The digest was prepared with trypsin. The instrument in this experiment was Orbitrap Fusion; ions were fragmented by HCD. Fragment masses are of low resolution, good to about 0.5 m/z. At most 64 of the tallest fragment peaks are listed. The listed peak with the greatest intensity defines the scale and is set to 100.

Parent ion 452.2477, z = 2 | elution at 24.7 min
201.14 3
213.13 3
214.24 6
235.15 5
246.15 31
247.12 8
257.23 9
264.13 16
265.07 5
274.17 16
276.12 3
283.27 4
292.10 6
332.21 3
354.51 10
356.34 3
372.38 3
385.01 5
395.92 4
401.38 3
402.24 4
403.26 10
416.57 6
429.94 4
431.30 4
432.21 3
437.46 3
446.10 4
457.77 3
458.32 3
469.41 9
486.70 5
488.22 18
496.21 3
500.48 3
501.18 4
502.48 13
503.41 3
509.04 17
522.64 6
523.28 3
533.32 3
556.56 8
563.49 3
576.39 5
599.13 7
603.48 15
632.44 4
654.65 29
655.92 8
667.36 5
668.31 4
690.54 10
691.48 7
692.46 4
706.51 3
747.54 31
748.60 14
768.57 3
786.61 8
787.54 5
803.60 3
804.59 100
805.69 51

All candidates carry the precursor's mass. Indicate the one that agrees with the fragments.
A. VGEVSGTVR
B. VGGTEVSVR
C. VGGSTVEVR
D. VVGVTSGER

Answer: C
Matched b and y ions per candidate: 6 for A, 6 for B, 10 for C and 2 for D.

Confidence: 99%
Assigned peaks: 804.59 is y8 | 805.69 is y8 isotope | 747.54 is y7 | 274.17 is y2 | 603.48 is y5 | 748.60 is y7 isotope | 502.48 is y4 | 403.26 is y3 | 690.54 is y6 | 257.23 is y2-NH3 | 786.61 is y8-H2O | 214.24 is b3 | 402.24 is b5 | 283.27 is b4-H2O | 503.41 is y4 isotope